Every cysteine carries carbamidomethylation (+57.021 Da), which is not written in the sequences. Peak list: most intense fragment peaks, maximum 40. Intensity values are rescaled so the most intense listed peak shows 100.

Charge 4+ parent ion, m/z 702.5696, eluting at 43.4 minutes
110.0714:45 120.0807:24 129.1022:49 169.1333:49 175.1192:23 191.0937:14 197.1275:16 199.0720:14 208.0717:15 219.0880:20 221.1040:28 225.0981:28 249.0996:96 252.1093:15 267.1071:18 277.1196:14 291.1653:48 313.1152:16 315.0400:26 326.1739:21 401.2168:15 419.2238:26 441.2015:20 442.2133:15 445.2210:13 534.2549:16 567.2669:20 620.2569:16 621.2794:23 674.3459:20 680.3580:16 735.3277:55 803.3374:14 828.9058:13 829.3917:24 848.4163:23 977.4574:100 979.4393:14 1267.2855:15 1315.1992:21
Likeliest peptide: [+42.0106]-SHPVEDGGTDNPAFNHIELNSDQSGK [0.90]
PTMs: acetylation on the N-terminus
Molecular formula: C117H175N35O46
Precursor error: +2.2 ppm
Explained intensity: 68%
Bond coverage: 9 of 25
Organism: Homo sapiens
Order taken from the database: S1-H2, P3-N11, P12-I17, S24-K26
Assignments:
mz,ion
110.0714,imm H
120.0807,imm F
129.1022,y1-H2O
169.1333,int(PV-CO)
197.1275,int(PV)
249.0996,b2-H2O
252.1093,int(NH)
267.1071,b2
291.1653,y3
326.1739,int(PVE)
401.2168,y4-H2O
419.2238,y4
441.2015,int(PVED)
445.2210,b4-H2O
534.2549,y5
567.2669,int(PAFNH)
621.2794,y6
735.3277,y7
803.3374,b8-H2O
828.9058,y15^2
848.4163,y8
977.4574,y9

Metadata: Species sampled: Homo sapiens. Proteolysis: trypsin. Fragmentation = HCD.